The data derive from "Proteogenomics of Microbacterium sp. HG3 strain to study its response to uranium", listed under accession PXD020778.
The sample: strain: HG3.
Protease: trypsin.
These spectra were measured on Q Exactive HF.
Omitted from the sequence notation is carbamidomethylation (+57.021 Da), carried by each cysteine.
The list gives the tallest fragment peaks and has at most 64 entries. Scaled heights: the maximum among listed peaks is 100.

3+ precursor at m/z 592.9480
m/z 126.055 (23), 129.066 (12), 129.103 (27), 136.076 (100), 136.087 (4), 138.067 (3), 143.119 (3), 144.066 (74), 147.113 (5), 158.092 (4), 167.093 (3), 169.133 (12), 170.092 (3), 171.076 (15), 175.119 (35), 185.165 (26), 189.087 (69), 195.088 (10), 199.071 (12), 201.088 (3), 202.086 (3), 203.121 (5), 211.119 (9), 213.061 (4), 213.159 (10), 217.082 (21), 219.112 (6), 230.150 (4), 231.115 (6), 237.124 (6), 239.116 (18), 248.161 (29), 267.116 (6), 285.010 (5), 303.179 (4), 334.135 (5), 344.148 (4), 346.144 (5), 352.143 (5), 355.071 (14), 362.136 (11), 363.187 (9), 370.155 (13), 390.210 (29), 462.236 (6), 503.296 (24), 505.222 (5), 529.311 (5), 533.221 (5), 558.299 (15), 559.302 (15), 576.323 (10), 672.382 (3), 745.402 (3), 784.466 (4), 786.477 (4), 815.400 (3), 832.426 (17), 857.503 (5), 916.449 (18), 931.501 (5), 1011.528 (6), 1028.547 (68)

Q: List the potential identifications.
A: DTYMTHPVSNQLSQR
Confidence in the match: 99%

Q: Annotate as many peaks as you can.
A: 175.119: y1; 303.179: y2; 390.210: y3; 503.296: y4; 745.402: y6; 832.426: y7; 931.501: y8; 1028.547: y9; 217.082: b2; 158.092: y1-NH3; 815.400: y7-NH3; 1011.528: y9-NH3; 199.071: b2-H2O; 362.136: b3-H2O; 189.087: a2; 211.119: internal TH-CO; 239.116: internal TH; 352.143: internal MTH-H2O; 370.155: internal MTH; 533.221: internal YMTH; 136.076: immonium Y

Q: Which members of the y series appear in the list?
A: y1, y2, y3, y4, y6, y7, y8 and y9.

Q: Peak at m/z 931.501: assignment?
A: Ion: y8. m/z: 931.501. Corresponds to the last 8 residues (VSNQLSQR), charge 1+.

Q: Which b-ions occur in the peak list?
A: b2.

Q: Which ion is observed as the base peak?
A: You are looking at immonium Y at m/z 136.076, which corresponds to the immonium ion of tyrosine.